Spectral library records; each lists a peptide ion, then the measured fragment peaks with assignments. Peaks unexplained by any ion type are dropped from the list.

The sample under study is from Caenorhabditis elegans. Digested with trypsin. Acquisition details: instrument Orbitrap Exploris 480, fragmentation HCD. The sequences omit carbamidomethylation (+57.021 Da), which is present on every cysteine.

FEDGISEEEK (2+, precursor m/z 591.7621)
120.080 / 100 "immonium F"
129.102 / 25 "y1-H2O"
130.086 / 4 "y1-NH3"
147.112 / 11 "y1"
249.122 / 49 "a2"
258.144 / 6 "y2-H2O"
276.155 / 5 "y2"
277.117 / 21 "b2"
346.122 / 4 "internal SEE"
387.191 / 5 "y3-H2O"
392.144 / 6 "b3"
405.194 / 5 "y3"
534.243 / 9 "y4"
621.271 / 29 "y5"
734.357 / 4 "y6"
791.379 / 20 "y7"
888.407 / 8 "y8-H2O"
906.405 / 69 "y8"
1017.433 / 8 "y9-H2O"
1035.450 / 16 "y9"
Posterior probability: 99%

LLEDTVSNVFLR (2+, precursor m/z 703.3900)
120.080 / 10 "immonium F"
175.118 / 20 "y1"
199.179 / 100 "a2"
215.138 / 10 "internal LE-CO"
227.174 / 59 "b2"
243.133 / 10 "internal LE"
288.202 / 6 "y2"
328.112 / 11 "internal EDT-H2O"
346.121 / 8 "internal EDT"
435.270 / 12 "y3"
471.248 / 6 "b4"
534.335 / 13 "y4"
648.380 / 16 "y5"
735.411 / 71 "y6"
834.475 / 38 "y7"
935.525 / 41 "y8"
1050.555 / 54 "y9"
1161.583 / 13 "y10-H2O"
1179.593 / 96 "y10"
Posterior probability: 99%